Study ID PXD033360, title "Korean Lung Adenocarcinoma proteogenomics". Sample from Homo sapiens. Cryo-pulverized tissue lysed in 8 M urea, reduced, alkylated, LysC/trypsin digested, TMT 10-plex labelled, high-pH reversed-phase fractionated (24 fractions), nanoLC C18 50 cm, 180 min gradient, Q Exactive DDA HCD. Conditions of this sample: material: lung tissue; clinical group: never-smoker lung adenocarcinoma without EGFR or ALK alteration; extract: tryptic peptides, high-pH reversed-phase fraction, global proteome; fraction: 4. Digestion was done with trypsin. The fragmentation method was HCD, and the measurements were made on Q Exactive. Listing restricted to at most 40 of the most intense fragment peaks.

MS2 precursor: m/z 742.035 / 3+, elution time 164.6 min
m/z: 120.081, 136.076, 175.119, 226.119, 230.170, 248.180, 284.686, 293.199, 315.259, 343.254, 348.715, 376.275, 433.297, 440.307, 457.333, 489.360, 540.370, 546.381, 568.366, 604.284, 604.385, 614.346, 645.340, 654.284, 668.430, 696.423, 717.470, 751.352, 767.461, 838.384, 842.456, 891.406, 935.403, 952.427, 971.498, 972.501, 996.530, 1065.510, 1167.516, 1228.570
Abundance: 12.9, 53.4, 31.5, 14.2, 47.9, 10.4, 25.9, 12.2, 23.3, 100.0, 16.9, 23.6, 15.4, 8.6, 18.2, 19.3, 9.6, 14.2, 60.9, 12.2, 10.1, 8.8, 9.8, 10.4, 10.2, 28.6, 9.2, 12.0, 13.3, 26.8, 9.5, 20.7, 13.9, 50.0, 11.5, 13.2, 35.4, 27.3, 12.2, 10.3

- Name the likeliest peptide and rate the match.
  [TMT6plex]-LPQQANDYLNSFNWER, near certain

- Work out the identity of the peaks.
    120.081 F immonium
  136.076 Y immonium
  175.119 y1+
  226.119 internal PQ
  230.170 whole tag
  315.259 a1+
  343.254 b1+
  440.307 b2+
  540.370 a3+
  568.366 b3+
  604.284 y4+
  654.284 internal PQQAND
  668.430 a4+
  696.423 b4+
  751.352 y5+
  767.461 b5+
  838.384 y6+
  935.403 y7-NH3+
  952.427 y7+
  996.530 b7+
  1065.510 y8+
  1228.570 y9+